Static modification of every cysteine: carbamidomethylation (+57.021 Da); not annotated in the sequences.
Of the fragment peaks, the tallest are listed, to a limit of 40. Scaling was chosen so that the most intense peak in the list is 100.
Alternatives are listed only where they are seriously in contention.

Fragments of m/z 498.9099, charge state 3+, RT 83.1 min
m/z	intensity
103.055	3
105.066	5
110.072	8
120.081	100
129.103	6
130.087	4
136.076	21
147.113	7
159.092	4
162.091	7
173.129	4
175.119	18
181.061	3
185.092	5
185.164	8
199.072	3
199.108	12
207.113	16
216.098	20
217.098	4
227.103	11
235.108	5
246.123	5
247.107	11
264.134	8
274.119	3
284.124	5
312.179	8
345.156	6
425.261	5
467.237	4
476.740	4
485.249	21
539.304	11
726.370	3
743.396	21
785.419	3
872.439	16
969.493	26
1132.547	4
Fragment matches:
| m/z | ion |
|---|---|
| 110.072 | imm. H |
| 120.081 | imm. F |
| 136.076 | imm. Y |
| 175.119 | y1 |
| 199.108 | int(PE-CO) |
| 207.113 | a2 |
| 216.098 | int(SQ) |
| 217.098 | b2-H2O |
| 227.103 | int(PE) |
| 235.108 | b2 |
| 284.124 | int(PEG) |
| 312.179 | y2 |
| 345.156 | b3-H2O |
| 425.261 | y3 |
| 476.740 | y8-NH3++ |
| 485.249 | y8++ |
| 539.304 | y4 |
| 726.370 | y6-NH3 |
| 743.396 | y6 |
| 872.439 | y7 |
| 969.493 | y8 |
| 1132.547 | y9 |
Best hit: FSQYPEGFNLHR
Reliability: confident, 99%
Mods: none
Chemical formula: C69H95N19O19
Calculated mass: 1493.7052 Da
Intensity explained: 78%
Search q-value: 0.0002
Species: Caenorhabditis elegans
Precursor neutral mass: 1493.708 Da

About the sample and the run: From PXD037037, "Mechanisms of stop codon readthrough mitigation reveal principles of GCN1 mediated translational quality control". Organisms in this study: Caenorhabditis elegans and Homo sapiens. For digestion, trypsin was used. Which instrument and fragmentation? Q Exactive HF and HCD.